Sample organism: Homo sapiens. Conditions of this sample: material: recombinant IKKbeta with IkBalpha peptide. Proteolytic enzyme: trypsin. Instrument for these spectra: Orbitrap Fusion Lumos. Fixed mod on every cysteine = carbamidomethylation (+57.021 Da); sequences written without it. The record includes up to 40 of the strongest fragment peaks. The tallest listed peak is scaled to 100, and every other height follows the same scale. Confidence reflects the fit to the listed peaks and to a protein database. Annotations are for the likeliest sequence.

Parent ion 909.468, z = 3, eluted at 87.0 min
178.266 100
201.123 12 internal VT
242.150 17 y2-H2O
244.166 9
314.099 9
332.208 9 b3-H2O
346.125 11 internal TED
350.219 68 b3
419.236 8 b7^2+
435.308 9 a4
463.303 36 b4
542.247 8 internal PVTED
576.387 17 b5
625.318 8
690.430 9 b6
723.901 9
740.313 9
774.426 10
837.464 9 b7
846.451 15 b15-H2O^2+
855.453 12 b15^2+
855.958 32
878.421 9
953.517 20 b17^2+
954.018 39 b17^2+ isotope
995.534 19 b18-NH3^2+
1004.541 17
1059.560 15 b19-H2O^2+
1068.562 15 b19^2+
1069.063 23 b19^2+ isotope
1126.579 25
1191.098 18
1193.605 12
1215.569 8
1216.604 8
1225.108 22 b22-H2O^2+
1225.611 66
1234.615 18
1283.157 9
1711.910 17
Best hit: LVHILNM[+15.9949]VTGTIHTYPVTEDESLQ
Estimated confidence: very likely
Alternative assignments: n/a
PTMs: oxidation on M7
Elemental formula: C120H192N30O40S
Theoretical neutral mass: 2725.3633 Da
Explained intensity: 50%
Backbone bonds with an ion: 8 of 23
Organism: Homo sapiens
Termini: one end was not made by the enzyme
Order not shown by the fragments: L1-H3, V8-Y15, P16-V17, T18-E19, D20-Q24